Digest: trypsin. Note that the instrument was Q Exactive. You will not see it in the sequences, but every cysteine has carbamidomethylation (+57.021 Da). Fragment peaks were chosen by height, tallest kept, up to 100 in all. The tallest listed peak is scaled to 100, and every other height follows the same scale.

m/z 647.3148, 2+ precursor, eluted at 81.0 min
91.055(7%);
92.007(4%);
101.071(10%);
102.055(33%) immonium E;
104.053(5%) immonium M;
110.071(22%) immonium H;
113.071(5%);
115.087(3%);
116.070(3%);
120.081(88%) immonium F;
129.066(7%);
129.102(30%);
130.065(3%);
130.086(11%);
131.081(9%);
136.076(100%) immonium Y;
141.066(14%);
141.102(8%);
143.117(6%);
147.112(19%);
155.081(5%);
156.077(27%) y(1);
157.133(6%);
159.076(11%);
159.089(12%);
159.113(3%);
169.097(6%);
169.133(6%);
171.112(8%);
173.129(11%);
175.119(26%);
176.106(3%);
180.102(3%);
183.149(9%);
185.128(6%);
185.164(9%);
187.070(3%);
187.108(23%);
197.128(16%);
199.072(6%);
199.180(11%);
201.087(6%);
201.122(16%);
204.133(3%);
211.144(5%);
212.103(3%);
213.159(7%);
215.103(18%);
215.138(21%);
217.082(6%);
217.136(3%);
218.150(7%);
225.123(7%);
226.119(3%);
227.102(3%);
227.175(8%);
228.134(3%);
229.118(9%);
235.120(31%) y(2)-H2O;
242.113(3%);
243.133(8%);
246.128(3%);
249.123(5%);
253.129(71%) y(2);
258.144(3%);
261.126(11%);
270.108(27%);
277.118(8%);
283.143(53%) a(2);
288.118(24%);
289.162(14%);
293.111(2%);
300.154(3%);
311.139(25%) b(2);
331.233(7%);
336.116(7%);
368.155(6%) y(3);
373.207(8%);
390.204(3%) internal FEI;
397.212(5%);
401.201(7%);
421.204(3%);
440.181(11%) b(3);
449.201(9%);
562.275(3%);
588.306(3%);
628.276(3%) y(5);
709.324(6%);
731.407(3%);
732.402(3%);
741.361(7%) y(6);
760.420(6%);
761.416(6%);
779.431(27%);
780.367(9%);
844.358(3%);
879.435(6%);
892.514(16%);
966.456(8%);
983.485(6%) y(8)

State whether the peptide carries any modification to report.
Yes. Reportable: oxidation on M6.

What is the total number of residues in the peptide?
10 residues.

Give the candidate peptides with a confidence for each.
YFEIIM(ox)IDPH
Estimated probability: 99%

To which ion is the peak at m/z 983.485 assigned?
The m/z 983.485 peak is y(8), meaning the last 8 residues (EIIMIDPH), charge 1+.

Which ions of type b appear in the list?
b2 and b3.